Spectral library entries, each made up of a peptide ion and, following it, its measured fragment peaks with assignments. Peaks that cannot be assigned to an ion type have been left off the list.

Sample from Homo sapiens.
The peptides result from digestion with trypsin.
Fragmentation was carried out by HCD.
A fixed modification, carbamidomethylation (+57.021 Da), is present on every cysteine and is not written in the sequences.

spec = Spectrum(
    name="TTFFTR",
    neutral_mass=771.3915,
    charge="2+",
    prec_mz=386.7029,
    moz=[120.081,158.091,175.107,175.119,185.092,203.102,221.128,231.112,249.123,259.140,267.149,276.166,285.654,295.144,332.160,396.193,405.224,406.207,423.235,552.288,553.279,570.303,653.337,671.351],
    rel=[195,21,278,72,54,165,84,16,31,71,53,107,22,29,28,11,14,33,436,11,44,999,16,159],
    annotation=["imm. F","y1-NH3","a2","y1","b2-H2O","b2","internal-TF-CO","internal-TF-H2O","internal-TF","y2-NH3","internal-FF-CO","y2","y4^2","internal-FF","b3-H2O","internal-TFF","y3-H2O","y3-NH3","y3","y4-H2O","y4-NH3","y4","y5-H2O","y5"]
)
Estimated probability: 0.99

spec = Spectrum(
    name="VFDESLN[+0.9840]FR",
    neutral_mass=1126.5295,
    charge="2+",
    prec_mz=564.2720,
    moz=[120.081,158.092,173.129,175.119,183.113,201.123,217.080,219.149,229.118,235.107,245.076,247.143,263.103,305.161,322.187,362.167,437.213,550.302,637.332,748.362,766.372,863.387,881.401,1028.467],
    rel=[999,37,24,177,23,111,23,763,107,58,47,157,106,56,863,54,40,32,275,37,234,32,590,167],
    annotation=["imm. F","y1-NH3","internal-SL-CO","y1","internal-SL-H2O","internal-SL","internal-ES","a2","internal-LN[+0.9840]","internal-FD-CO","internal-DE","b2","internal-FD","y2-NH3","y2","b3","y3","y4","y5","y6-H2O","y6","y7-H2O","y7","y8"]
)
Estimated probability: 0.99

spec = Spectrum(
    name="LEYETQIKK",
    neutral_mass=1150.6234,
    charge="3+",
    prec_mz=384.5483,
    moz=[129.102,130.086,136.076,147.113,213.086,215.139,230.113,231.096,242.187,243.134,257.197,265.118,275.103,275.208,293.113,300.196,309.201,341.146,343.198,359.157,364.719,373.725,376.150,388.291,394.160,406.196,446.250,455.256,472.242,498.341,499.327,510.772,516.350,519.778,522.217,535.240,599.389,600.377,617.398,728.431,746.441],
    rel=[378,197,923,298,49,958,187,15,156,407,73,854,153,291,360,28,73,105,91,73,202,54,40,212,41,29,122,656,32,60,81,717,146,139,50,13,61,33,999,156,616],
    annotation=["y1-H2O","y1-NH3","imm. Y","y1","internal-ET-H2O","a2","internal-TQ","internal-ET","internal-IK","b2","y2-H2O","internal-EY-CO","internal-EY-H2O","y2","internal-EY","y5-H2O^2","y5^2","internal-ETQ-H2O","internal-TQI","internal-ETQ","y6-H2O^2","y6^2","internal-YET-H2O","y3","internal-YET","b3","y7-H2O^2","y7^2","internal-ETQI","y4-H2O","y4-NH3","y8-H2O^2","y4","y8^2","internal-YETQ","b4","y5-H2O","y5-NH3","y5","y6-H2O","y6"]
)
Estimated probability: 0.99

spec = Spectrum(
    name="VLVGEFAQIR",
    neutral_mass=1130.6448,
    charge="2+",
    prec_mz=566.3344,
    moz=[120.082,129.103,157.098,158.093,175.120,185.166,187.072,200.104,213.161,271.177,286.142,288.205,312.230,334.142,347.172,405.180,416.263,487.304,617.340,634.371,745.407,763.414,802.425,803.416,820.436,919.505],
    rel=[29,25,70,14,130,909,24,19,648,15,88,80,15,29,18,15,62,175,20,386,29,156,27,15,999,793],
    annotation=["imm. F","internal-VG-CO","internal-VG","y1-NH3","y1","a2","internal-GE","internal-AQ","b2","y2-NH3","internal-VGE","y2","b3","internal-GEF","internal-FAQ","internal-GEFA","y3","y4","y5-NH3","y5","y6-H2O","y6","y7-H2O","y7-NH3","y7","y8"]
)
Estimated probability: 0.99